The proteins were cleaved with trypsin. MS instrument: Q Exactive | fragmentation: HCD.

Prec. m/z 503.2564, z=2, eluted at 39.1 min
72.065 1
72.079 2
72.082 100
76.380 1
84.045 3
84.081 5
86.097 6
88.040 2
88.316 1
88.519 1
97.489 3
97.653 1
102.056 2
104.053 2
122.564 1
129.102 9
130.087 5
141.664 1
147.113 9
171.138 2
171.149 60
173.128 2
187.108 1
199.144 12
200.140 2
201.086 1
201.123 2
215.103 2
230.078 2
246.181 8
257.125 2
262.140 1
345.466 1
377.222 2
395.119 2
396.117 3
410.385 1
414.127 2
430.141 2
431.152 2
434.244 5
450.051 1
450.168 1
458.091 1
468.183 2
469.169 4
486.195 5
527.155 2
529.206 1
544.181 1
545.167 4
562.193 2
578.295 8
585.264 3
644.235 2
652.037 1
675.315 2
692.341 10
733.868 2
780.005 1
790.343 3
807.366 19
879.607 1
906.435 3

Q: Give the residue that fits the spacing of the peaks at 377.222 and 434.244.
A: gap=57.022; residue=glycine (G); residue mass=57.021

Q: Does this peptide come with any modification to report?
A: Modifications to report: none.

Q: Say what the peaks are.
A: 147.113 (y(1) +K); 246.181 (y(2) +V); 377.222 (y(3) +M); 434.244 (y(4) +G); 578.295 (y(6) +GS); 692.341 (y(7) +N); 807.366 (y(8) +D); 906.435 (y(9) +V); 199.144 (b(2) +VV); 129.102 (y(1)-H2O); 130.087 (y(1)-NH3); 675.315 (y(7)-NH3); 790.343 (y(8)-NH3); 171.149 (a(2)); 187.108 (int VD-CO); 215.103 (int VD); 230.078 (int DN); 72.082 (Imm-V); 84.081 (Imm-K-NH3); 88.040 (Imm-D); 104.053 (Imm-M)

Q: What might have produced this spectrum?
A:
1. VVDNGSGMVK (prob. 99%)